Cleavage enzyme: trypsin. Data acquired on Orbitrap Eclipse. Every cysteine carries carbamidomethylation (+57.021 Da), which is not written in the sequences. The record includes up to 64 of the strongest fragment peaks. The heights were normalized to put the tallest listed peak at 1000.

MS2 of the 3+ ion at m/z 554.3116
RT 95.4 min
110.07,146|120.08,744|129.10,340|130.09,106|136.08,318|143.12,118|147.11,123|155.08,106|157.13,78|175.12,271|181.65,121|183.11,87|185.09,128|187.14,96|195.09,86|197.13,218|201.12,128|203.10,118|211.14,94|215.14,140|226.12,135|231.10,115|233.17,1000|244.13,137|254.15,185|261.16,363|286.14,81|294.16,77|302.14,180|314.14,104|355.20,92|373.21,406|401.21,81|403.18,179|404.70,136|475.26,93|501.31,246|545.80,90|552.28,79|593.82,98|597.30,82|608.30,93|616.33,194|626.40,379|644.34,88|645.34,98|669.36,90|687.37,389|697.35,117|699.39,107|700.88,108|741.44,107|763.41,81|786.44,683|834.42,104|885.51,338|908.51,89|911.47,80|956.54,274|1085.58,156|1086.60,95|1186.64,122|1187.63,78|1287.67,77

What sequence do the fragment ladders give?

Precursor m/z 554.3116, charge 3+, neutral mass 1659.913 Da.

The y ladder begins at 19.018 (water plus a proton) and is read from the C-terminus:
y1 147.11: +128.09 = K
y3 373.21: +226.10 = a gap (could be E + P, in either order)
y4 501.31: +128.10 = K
y5 616.33: +115.02 = D
y6 687.37: +71.04 = A
y7 786.44: +99.07 = V
y8 885.51: +99.07 = V
y9 956.54: +71.03 = A
y10 1085.58: +129.04 = E
y11 1186.64: +101.06 = T
y12 1287.67: +101.03 = T
Step from the last y ion to MH+: 373.25 = a gap of unknown composition

Reading, N- to C-terminus: [373.25 Da]TTEAVVADK[226.10 Da]K (unresolved stretches are given as masses).

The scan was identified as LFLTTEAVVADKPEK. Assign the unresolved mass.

373.25 Da is LFL, whose residues add up to 373.237.
226.10 Da is PE, whose residues add up to 226.095.
Peptide mass: 1659.908 Da (calculated).

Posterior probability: 99%
Peak labels:
y1: 147.11
y3: 373.21
y4: 501.31
y5: 616.33
y6: 687.37
y7: 786.44
y8: 885.51
y9: 956.54
y10: 1085.58
y11: 1186.64
y11²⁺: 593.82
y12: 1287.67
y12²⁺: 644.34
y13²⁺: 700.88
b2: 261.16
y1-H2O: 129.10
y1-NH3: 130.09
y3-H2O: 355.20
y6-H2O: 669.36
a2: 233.17
int. TT-H2O: 185.09
int. LT-CO: 187.14
int. LT-H2O: 197.13
int. TT: 203.10
int. LT: 215.14
int. TE: 231.10
int. DK: 244.13
int. VAD: 286.14
int. TEA: 302.14
int. TEAV: 401.21
int. TTEA: 403.18
Imm-F: 120.08